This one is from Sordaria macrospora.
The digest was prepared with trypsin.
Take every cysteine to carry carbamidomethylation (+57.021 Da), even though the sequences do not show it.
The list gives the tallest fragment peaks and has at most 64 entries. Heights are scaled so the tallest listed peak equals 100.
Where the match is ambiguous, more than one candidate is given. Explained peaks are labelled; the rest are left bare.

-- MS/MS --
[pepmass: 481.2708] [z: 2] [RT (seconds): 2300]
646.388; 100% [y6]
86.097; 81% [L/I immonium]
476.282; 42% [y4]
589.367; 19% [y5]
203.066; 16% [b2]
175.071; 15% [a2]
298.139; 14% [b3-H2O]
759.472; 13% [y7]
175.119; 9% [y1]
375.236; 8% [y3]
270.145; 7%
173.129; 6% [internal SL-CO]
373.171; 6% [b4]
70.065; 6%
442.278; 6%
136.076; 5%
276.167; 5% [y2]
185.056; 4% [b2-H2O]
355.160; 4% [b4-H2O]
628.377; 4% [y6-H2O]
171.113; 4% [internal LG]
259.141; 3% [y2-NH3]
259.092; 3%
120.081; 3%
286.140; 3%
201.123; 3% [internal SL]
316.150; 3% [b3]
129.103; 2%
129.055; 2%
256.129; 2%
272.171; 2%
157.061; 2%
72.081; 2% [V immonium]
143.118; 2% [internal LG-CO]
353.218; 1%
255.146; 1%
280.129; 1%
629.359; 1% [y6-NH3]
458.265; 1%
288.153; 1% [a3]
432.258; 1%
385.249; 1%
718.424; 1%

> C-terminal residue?
Arginine, written R.

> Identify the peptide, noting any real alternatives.
DSLGLTVTR, very high

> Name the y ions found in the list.
y1, y2, y3, y4, y5, y6 and y7.

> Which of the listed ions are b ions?
b2, b3 and b4.